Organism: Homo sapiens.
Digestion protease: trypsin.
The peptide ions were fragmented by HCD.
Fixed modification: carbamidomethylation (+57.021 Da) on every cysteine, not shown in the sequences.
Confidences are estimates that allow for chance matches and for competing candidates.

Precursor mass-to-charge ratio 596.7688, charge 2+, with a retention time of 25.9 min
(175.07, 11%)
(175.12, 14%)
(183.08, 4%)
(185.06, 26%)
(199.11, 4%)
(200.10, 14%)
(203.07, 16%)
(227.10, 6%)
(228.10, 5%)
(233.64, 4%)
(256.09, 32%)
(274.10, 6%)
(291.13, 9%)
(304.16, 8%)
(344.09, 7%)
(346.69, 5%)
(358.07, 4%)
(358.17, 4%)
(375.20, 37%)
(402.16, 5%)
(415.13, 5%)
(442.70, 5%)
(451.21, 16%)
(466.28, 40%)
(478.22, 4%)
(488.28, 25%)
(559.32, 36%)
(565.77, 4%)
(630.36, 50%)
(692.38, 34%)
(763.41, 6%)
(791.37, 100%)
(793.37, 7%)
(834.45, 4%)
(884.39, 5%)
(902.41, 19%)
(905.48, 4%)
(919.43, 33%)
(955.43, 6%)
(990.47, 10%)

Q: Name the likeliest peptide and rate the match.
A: DSAQ[Deamidated]CAAIAER
Match confidence: near certain

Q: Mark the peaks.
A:
175.07,a(2)+
175.12,y(1)+
185.06,b(2)-H2O+
203.07,b(2)+
256.09,b(3)-H2O+
274.10,b(3)+
304.16,y(2)+
358.17,y(3)-NH3+
375.20,y(3)+
451.21,y(8)-H2O++
488.28,y(4)+
559.32,y(5)+
630.36,y(6)+
902.41,y(8)-NH3+
919.43,y(8)+
990.47,y(9)+

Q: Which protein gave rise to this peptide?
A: NudC domain-containing protein 1 (NUDCD1, Q96RS6), residues 372 to 382.

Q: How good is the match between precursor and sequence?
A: Computed m/z 596.7668, giving +3.4 ppm error.

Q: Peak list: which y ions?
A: y1, y2, y3, y4, y5, y6, y8 and y9.